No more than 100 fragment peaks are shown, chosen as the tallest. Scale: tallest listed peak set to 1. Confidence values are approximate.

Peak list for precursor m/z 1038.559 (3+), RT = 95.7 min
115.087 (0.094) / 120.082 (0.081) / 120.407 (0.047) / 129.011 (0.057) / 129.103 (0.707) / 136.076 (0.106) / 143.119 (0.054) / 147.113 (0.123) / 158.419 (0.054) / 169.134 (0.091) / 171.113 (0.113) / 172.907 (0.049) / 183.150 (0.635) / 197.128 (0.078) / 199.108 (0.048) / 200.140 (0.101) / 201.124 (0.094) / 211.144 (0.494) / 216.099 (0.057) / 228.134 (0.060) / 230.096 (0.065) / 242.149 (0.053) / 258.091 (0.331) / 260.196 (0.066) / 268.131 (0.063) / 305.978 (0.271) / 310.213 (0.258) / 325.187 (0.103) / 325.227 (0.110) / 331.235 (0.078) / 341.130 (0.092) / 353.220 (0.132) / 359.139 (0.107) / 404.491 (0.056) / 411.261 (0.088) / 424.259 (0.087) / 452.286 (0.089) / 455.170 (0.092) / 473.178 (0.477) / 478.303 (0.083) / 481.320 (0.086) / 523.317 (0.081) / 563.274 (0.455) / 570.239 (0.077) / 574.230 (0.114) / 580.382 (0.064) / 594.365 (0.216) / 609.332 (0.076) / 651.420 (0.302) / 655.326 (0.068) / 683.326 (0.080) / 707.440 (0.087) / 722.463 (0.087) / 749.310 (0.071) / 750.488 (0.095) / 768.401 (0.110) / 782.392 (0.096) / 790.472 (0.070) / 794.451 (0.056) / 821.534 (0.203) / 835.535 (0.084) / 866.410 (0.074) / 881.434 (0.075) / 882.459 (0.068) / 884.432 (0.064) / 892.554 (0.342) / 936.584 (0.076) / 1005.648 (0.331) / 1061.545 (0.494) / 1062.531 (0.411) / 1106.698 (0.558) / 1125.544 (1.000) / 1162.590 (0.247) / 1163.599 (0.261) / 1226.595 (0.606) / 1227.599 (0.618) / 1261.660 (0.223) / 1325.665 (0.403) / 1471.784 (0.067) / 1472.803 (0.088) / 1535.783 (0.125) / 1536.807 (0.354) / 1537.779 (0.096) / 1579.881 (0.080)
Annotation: 147.11 = y1 +K, 260.20 = y2 +L, 331.24 = y3 +A, 478.30 = y4 +F, 1125.54 = y10, 563.27 = y10 2+, 1226.60 = y11 +T, 1325.67 = y12 +V, 1535.78 = y14 +PI, 768.40 = y14 2+, 171.11 = b2 +VA, 651.42 = b7, 750.49 = b8 +V, 821.53 = b9 +A, 411.26 = b9 2+, 892.55 = b10 +A, 1005.65 = b11 +I, 1106.70 = b12 +T, 129.10 = y1-H2O, 1061.55 = y10-CH4SO, 1162.59 = y11-CH4SO, 1261.66 = y12-CH4SO, 143.12 = a2, 242.15 = VAA internal, 310.21 = PIV internal, 325.19 = NPI internal, 341.13 = TPC[Carbamidomethyl]-H2O internal, 353.22 = PVGV internal, 359.14 = TPC[Carbamidomethyl] internal, 424.26 = NPIV internal, 452.29 = PVGVV internal, 473.18 = PC[Carbamidomethyl]TN internal, 570.24 = PC[Carbamidomethyl]TNP internal, 120.08 = immonium F, 1163.60 = y11-CH4SO isotope, 1227.60 = y11 isotope
Best candidate: VAKPVGVVAAITPC[Carbamidomethyl]TNPIVTPM[Oxidation]SNAMFALK (moderate); else VAKPVGVVAAITPC[Carbamidomethyl]TNPIVTPMSNAM[Oxidation]FALK (very weak)
The fragments leave the site open.
Protein: Succinate-semialdehyde dehydrogenase (NAD(P)+) (sucD, Q185L7) | Position in protein: 107-136 | Protein's organism: Clostridioides difficile

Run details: The sample was obtained from Clostridioides difficile 630. Experimental condition: strain: 630; material: spores; extract: total spore proteins, urea 8 M. Enzyme: trypsin. Instrument used: Q Exactive HF. Fragmentation used: HCD.